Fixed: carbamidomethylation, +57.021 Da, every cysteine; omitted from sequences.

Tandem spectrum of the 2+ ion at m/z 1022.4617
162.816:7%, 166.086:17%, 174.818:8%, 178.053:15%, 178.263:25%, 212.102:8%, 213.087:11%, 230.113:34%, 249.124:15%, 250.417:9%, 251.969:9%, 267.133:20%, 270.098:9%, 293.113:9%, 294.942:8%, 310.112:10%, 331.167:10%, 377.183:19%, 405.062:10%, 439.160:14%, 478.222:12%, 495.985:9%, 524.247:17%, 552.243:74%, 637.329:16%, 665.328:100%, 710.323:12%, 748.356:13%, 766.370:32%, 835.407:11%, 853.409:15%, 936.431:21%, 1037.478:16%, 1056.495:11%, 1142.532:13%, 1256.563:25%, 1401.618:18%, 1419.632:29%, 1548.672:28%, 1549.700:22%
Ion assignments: 166.086: y1, 267.133: y2, 310.112: b3, 439.160: b4, 552.243: b5, 665.328: b6, 766.370: b7, 853.409: b8, 1142.532: b11, 1256.563: b12, 1419.632: b13, 710.323: b13(2+), 1548.672: b14, 249.124: y2-H2O, 377.183: y3-H2O, 478.222: y4-H2O, 748.356: b7-H2O, 835.407: b8-H2O, 936.431: b9-H2O, 1037.478: b10-H2O, 1401.618: b13-H2O, 524.247: a5, 637.329: a6, 212.102: internal-TQ-H2O, 230.113: internal-TQ, 293.113: internal-YE
Likeliest peptide: HGDEIITSTTSNYETQTF, almost certain, 99%
Mods: none
Monoisotopic mass: 2042.9069 Da
Precursor error: +1.0 ppm
Matched intensity: 79%
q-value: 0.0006
Organism: Mus musculus
Measured neutral mass: 2042.909 Da
Cleavage: one end was not made by the enzyme
Order not shown by the fragments: H1-D3, T9-S11, T15-Q16

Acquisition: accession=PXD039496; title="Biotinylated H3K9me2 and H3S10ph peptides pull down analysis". The sample derives from Mus musculus. Sample conditions: strain: EGFP-SSC cell line; material: spermatogonial stem cell lysate; treatment: H3S10ph peptide bait; time: 48 h differentiation co-culture; extract: biotin-streptavidin peptide pull-down, on-bead digest. Digested with trypsin. Spectra were acquired on Orbitrap Fusion Lumos. Processing: isotope clusters collapsed and converted to charge 1; other peaks left as measured.